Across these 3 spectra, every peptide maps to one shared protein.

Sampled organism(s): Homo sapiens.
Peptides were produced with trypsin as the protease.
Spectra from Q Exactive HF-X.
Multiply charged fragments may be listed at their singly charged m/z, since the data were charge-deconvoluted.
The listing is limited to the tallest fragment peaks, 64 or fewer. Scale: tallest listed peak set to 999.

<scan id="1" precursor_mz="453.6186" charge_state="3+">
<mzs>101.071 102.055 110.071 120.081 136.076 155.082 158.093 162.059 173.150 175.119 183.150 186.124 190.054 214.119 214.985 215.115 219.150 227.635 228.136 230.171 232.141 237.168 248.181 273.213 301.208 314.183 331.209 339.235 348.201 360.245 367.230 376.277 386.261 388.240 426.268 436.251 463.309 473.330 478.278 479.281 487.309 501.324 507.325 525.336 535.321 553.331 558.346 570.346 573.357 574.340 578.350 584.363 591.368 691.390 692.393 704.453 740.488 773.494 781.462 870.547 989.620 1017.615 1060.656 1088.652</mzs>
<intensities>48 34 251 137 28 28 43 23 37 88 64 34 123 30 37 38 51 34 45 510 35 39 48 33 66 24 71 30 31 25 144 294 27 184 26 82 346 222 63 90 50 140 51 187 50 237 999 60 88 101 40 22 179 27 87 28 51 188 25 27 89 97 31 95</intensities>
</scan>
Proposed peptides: {"[+229.1629]-ASLGPLQSK[+229.1629]": 0.99}
Ions assigned: 558.346 b4, 230.171 cleaved tag, 463.309 y2, 376.277 y1, 473.330 a3, 388.240 b2, 591.368 y3, 501.324 b3, 574.340 y3-NH3, 573.357 y3-H2O, 301.208 b1, 101.071 imm Q, 273.213 a1, 155.082 internal GP, 704.453 y4, 360.245 a2

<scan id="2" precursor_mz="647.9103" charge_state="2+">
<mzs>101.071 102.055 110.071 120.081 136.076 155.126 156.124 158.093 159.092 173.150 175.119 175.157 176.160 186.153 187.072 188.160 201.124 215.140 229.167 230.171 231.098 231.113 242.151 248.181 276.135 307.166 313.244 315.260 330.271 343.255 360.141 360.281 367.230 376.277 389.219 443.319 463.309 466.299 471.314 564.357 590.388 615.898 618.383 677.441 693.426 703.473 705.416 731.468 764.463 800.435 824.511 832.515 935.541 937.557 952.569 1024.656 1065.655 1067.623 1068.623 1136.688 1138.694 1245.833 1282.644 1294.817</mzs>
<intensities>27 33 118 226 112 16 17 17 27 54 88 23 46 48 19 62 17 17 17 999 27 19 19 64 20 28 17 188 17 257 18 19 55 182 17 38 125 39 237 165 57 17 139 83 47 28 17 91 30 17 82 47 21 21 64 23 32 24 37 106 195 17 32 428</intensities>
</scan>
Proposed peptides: {"[+229.1629]-LQFLTSK[+229.1629]": 0.99}
Ions assigned: 230.171 cleaved tag, 1294.817 prec, 343.255 b1, 471.314 b2, 120.081 imm F, 315.260 a1, 376.277 y1, 564.357 y3, 618.383 b3, 463.309 y2, 731.468 b4, 677.441 y4, 824.511 y5, 952.569 y6, 590.388 a3, 832.515 b5, 443.319 a2, 703.473 a4, 101.071 imm Q, 935.541 y6-NH3, 389.219 internal QFL

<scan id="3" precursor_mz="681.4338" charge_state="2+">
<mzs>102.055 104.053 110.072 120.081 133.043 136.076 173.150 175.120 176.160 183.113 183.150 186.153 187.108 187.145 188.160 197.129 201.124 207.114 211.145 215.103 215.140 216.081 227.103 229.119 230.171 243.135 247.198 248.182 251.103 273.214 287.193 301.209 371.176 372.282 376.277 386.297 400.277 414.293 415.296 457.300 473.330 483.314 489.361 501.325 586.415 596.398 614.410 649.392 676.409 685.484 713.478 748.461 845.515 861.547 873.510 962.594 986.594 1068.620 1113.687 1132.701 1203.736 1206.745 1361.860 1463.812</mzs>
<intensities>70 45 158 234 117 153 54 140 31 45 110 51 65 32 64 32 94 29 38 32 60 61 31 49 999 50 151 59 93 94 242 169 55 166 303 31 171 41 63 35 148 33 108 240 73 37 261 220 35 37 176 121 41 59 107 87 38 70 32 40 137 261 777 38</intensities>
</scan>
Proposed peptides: {"[+229.1629]-GITLVC[+57.0215]LK[+229.1629]": 0.99}
Ions assigned: 230.171 cleaved tag, 1361.860 prec, 376.277 y1, 614.410 b4, 287.193 b1, 501.325 b3, 649.392 y3, 713.478 b5, 400.277 b2, 372.282 a2, 473.330 a3, 748.461 y4, 133.043 imm C(cam), 489.361 y2, 873.510 b6, 962.594 y6, 586.415 a4, 861.547 y5, 845.515 a6, 986.594 b7, 685.484 a5, 596.398 b4-H2O, 483.314 b3-H2O

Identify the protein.
Zinc finger protein 280C (ZNF280C, Q8ND82).

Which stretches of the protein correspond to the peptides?
LQFLTSK (477-483), ASLGPLQSK (514-522), GITLVCLK (682-689).

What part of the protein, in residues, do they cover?
3%, that is 24 of 737 residues.